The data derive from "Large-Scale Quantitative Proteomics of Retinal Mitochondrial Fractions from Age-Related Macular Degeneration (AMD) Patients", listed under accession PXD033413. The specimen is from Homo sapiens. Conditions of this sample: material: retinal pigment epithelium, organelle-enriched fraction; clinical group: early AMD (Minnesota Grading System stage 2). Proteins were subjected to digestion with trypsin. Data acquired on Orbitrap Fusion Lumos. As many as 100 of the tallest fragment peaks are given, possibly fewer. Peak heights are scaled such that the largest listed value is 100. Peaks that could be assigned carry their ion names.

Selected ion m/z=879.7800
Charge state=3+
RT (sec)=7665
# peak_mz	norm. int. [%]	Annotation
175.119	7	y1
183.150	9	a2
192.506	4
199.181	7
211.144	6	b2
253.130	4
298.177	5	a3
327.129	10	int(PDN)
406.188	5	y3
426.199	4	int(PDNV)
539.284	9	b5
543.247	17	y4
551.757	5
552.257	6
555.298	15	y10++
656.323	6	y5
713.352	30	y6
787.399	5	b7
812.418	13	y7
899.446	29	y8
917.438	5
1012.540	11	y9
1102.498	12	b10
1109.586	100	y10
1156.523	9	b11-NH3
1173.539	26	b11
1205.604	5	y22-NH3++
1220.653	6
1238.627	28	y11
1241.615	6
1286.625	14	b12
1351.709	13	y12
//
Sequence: LPDNVTFEEGALIEPLSVGIHAC(cam)R [near certain]
PTMs: carbamidomethylation on C23; Calculated monoisotopic mass: 2636.3268 Da; Mass error: -3.3 ppm; Explained intensity: 90%; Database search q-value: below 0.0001; Organism: Homo sapiens; Precursor neutral mass: 2636.318 Da